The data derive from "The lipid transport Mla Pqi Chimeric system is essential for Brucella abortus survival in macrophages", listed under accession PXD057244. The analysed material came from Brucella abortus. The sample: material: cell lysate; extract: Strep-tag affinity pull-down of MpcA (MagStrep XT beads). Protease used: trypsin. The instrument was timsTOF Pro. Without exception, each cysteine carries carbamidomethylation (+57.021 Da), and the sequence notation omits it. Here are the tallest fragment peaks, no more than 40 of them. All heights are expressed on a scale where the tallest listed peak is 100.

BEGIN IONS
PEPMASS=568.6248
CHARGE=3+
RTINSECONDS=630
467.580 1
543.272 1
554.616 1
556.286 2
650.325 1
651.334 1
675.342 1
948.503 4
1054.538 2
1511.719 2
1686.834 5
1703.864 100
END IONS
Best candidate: RAQEAAEAARPYSQR - tentative
What each peak is:
mz,ion
556.286,b5
650.325,y5
948.503,y8
1054.538,b10
1511.719,b14-H2O
1703.864,prec